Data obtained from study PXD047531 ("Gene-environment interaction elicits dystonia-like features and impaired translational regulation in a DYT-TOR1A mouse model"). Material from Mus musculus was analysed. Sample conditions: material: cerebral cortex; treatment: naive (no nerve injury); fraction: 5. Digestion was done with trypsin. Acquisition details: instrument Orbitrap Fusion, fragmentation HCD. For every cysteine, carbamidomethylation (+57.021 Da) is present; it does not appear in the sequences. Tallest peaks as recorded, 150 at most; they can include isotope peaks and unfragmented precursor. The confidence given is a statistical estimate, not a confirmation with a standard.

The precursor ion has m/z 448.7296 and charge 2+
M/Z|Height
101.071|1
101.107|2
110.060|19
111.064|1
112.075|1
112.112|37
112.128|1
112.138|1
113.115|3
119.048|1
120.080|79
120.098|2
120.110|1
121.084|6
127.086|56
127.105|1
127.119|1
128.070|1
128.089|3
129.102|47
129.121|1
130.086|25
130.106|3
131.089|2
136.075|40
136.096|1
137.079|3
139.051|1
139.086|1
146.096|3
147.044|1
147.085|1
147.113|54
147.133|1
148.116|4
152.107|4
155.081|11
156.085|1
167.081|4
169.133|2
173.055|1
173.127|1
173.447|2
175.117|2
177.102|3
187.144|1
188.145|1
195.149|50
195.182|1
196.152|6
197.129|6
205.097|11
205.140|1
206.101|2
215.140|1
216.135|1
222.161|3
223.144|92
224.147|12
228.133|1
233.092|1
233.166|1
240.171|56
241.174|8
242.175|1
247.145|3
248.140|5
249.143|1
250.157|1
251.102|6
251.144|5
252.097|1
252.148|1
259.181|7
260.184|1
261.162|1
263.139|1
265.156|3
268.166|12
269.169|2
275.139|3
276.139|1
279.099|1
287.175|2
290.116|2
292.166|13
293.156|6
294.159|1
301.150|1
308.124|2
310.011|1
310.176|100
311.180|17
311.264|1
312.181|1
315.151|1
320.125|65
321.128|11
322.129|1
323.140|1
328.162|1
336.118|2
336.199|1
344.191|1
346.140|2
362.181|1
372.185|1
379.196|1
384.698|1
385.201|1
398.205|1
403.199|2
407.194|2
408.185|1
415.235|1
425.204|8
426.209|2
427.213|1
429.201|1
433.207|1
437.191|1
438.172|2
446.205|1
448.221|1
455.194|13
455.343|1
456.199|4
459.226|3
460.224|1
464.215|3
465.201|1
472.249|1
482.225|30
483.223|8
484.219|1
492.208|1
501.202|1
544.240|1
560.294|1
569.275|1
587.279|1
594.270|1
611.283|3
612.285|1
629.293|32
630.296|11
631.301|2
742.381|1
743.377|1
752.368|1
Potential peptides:
* (+26.02)-QIFGDYK (confidence 90%)
Modifications: an acetaldehyde adduct on the N-terminus | Calculated mass: 895.4440 Da | Cleavages seen: 6 of 6 | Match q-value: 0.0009 | Organism: Mus musculus | Residues the ladder does not order: none
Marked peaks:
m/z 101.071: immonium Q
m/z 101.107: immonium K
m/z 120.080: immonium F
m/z 121.084: immonium F M+1
m/z 127.086: a1
m/z 129.102: y1-H2O
m/z 130.086: y1-NH3
m/z 130.106: y1-H2O M+1
m/z 131.089: y1-NH3 M+1
m/z 136.075: immonium Y
m/z 137.079: immonium Y M+1
m/z 147.113: y1
m/z 148.116: y1 M+1
m/z 155.081: b1
m/z 156.085: b1 M+1
m/z 173.055: internal GD
m/z 177.102: internal FG-CO
m/z 205.097: internal FG
m/z 206.101: internal FG M+1
m/z 233.166: internal IF-CO
m/z 240.171: a2
m/z 241.174: a2 M+1
m/z 242.175: a2 M+2
m/z 250.157: b2-H2O
m/z 251.102: internal DY-CO
m/z 261.162: internal IF
m/z 268.166: b2
m/z 269.169: b2 M+1
m/z 279.099: internal DY
m/z 292.166: y2-H2O
m/z 310.176: y2
m/z 311.180: y2 M+1
m/z 312.181: y2 M+2
m/z 315.151: y5(2+)
m/z 320.125: internal FGD
m/z 321.128: internal FGD M+1
m/z 322.129: internal FGD M+2
m/z 336.118: internal GDY
m/z 398.205: b3-NH3
m/z 407.194: y3-H2O
m/z 415.235: b3
m/z 425.204: y3
m/z 426.209: y3 M+1
m/z 427.213: y3 M+2
m/z 433.207: internal IFGD
m/z 464.215: y4-H2O
m/z 465.201: y4-NH3
m/z 482.225: y4
m/z 569.275: b5-H2O
m/z 587.279: b5
m/z 611.283: y5-H2O
m/z 612.285: y5-H2O M+1
m/z 629.293: y5
m/z 630.296: y5 M+1
m/z 631.301: y5 M+2
m/z 742.381: y6